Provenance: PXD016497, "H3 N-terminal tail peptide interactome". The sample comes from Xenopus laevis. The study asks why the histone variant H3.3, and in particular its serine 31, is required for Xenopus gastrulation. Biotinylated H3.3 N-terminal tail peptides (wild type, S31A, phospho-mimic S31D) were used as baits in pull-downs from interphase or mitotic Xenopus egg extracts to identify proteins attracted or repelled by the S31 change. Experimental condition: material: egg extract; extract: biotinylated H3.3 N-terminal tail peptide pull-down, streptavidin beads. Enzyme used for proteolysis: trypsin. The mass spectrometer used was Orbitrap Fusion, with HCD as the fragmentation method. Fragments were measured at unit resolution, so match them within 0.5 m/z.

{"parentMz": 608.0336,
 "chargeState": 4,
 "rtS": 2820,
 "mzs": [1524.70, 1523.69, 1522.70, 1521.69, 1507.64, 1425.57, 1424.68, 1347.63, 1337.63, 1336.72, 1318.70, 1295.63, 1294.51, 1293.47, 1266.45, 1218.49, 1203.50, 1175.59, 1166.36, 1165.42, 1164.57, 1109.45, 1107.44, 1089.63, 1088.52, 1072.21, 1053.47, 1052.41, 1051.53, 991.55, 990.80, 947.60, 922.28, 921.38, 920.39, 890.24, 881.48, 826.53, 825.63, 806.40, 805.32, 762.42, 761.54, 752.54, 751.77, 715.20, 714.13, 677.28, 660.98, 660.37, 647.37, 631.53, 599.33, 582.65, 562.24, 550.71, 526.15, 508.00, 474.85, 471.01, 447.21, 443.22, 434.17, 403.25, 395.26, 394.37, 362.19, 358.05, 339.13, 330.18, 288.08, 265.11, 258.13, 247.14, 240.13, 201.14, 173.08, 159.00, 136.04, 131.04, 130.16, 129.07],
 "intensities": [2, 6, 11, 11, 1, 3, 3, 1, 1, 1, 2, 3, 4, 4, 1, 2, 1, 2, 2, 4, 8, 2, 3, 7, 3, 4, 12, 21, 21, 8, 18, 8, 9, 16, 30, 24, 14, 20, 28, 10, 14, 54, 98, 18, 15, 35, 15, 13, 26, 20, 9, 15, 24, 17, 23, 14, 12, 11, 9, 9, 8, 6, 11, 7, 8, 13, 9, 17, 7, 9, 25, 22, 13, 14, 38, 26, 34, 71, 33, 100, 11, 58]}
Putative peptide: SAEYSIEKPMEIMDQDKQMR (0.99)
Elemental formula: C101H165N27O36S3 | Share of listed intensity explained: 50% | Bond coverage: 14 of 19 | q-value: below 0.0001 | Precursor neutral mass: 2428.105 Da
Labelled peaks:
- a2, 131.04
- immonium Y, 136.04
- b2, 159.00
- b3, 288.08
- y5²⁺, 339.13
- y6²⁺, 403.25
- y3, 434.17
- y12³⁺, 508.00
- y8²⁺, 526.15
- y13³⁺, 550.71
- y4, 562.24
- y9²⁺, 582.65
- y15³⁺, 631.53
- y10²⁺, 647.37
- y5, 677.28
- y12-H2O²⁺ or b19³⁺, 752.54
- y12²⁺, 761.54
- y6, 805.32
- y13²⁺, 825.63
- y14²⁺ or b8-H2O, 890.24
- y7, 920.39
- y7 M+1, 921.38
- y8, 1051.53
- y9, 1164.57
- y9 M+1, 1165.42
- y10, 1293.47
- y11, 1424.68
- y11 M+1, 1425.57
- y12, 1521.69
- y12 M+1, 1522.70